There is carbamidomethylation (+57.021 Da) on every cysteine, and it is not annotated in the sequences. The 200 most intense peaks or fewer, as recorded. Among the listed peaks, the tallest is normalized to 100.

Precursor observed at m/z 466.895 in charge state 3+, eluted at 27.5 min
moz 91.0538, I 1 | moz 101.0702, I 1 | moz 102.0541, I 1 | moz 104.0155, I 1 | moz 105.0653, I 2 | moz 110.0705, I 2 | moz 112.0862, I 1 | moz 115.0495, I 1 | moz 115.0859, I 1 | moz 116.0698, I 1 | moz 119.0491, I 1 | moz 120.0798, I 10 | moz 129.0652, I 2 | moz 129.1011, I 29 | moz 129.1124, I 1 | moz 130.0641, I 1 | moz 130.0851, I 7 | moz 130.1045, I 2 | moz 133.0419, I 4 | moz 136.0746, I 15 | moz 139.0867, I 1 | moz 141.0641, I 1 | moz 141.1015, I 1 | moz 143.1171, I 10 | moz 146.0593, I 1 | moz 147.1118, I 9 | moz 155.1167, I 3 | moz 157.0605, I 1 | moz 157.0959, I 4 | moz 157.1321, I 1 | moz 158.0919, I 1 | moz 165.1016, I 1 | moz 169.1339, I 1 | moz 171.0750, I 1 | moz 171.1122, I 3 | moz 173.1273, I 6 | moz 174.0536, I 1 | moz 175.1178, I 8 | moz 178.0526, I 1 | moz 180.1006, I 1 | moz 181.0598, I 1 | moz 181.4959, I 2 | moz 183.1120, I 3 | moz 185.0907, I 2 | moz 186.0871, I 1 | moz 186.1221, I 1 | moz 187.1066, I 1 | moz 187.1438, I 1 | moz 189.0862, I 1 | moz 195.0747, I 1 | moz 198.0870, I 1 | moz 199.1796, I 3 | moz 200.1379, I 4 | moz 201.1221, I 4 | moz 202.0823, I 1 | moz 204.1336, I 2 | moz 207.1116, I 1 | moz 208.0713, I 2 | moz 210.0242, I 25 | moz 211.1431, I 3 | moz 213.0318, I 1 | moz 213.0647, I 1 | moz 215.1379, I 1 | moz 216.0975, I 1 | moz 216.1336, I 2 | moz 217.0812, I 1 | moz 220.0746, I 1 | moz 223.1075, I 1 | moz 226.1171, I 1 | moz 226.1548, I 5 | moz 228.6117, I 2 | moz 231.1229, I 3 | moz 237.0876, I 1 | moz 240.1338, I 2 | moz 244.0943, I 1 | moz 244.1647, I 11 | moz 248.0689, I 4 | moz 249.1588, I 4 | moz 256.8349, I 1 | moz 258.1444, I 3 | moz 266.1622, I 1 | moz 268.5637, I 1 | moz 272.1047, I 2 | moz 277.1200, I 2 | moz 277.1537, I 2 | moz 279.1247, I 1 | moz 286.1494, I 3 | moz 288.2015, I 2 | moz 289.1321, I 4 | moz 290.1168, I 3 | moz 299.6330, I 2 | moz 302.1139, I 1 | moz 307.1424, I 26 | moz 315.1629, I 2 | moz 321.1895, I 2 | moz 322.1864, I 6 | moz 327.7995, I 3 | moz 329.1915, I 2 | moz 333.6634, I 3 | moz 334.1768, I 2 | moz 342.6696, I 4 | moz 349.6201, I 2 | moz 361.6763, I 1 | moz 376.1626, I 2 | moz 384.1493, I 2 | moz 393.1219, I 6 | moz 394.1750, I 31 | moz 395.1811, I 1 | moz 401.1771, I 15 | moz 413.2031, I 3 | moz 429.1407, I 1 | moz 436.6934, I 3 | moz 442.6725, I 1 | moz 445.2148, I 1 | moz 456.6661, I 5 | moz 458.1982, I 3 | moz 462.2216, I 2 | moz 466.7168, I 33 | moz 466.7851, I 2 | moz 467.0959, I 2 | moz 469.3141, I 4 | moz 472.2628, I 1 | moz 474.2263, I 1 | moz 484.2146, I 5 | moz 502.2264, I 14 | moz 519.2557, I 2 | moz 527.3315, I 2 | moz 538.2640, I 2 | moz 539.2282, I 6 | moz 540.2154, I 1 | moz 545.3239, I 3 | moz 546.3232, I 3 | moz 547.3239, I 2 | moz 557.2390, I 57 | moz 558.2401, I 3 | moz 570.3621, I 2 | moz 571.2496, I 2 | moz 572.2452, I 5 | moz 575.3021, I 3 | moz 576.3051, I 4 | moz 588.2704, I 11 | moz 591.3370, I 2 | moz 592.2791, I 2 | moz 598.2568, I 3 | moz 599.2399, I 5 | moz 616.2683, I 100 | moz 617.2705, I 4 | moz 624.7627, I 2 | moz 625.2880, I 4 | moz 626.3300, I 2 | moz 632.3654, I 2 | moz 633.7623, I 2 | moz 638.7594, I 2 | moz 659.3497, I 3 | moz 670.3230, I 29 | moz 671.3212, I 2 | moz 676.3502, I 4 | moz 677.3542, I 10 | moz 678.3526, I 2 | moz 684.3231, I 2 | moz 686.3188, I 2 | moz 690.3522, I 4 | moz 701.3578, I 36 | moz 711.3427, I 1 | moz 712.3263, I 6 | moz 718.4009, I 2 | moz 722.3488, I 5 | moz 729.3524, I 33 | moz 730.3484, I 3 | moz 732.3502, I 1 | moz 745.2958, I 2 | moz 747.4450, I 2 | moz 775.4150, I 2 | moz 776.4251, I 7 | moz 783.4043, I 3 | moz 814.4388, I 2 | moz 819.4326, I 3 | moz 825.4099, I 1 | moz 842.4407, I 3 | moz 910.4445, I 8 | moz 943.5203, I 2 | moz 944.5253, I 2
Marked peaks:
ion	m/z
y1	147.1118
y2	307.1424
y3	394.1750
y4	557.2390
y4^2+	279.1247
y5	670.3230
y6	783.4043
b2	286.1494
b3	401.1771
b4	502.2264
b5	616.2683
b6	729.3524
b7	842.4407
y1-H2O	129.1011
y1-NH3	130.0851
y2-H2O	289.1321
y2-NH3	290.1168
y3-H2O	376.1626
y4-H2O	539.2282
y4-NH3	540.2154
b3-NH3	384.1493
b4-H2O	484.2146
b5-H2O	598.2568
b5-NH3	599.2399
b5-H2O^2+	299.6330
b6-H2O	711.3427
b6-NH3	712.3263
b7-NH3	825.4099
b7-NH3^2+	413.2031
a1	129.1124
a5	588.2704
a6	701.3578
a7	814.4388
internal-DT-CO	189.0862
internal-TN-H2O	198.0870
internal-TN	216.0975
internal-DT	217.0812
internal-SC-CO	220.0746
internal-SC	248.0689
internal-LY-CO	249.1588
internal-LY	277.1537
immonium E	102.0541
immonium R-NH3	112.0862
immonium C(cam)	133.0419
immonium Y	136.0746
y3 isotope	395.1811
y4 isotope	558.2401
b5 isotope	617.2705
y5 isotope	671.3212
Sequence: REDTNILYSCK
Confidence in the match: very strong
Other candidates: none
Modifications: only the fixed ones
Formula: C58H95N17O21S
Calculated mass: 1397.6609 Da
Intensity explained: 57%
Backbone bonds with an ion: 9 of 10
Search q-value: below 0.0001
Neutral mass: 1397.663 Da
Order not fixed by the main ion series: R1-E2

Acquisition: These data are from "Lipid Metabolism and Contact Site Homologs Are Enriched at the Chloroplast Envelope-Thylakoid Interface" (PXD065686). Organism of origin: Lathyrus oleraceus. The sample: material: chloroplast membrane fraction; extract: sucrose gradient membrane fraction, in-gel tryptic digest. Protease: trypsin. Instrument = Orbitrap Eclipse.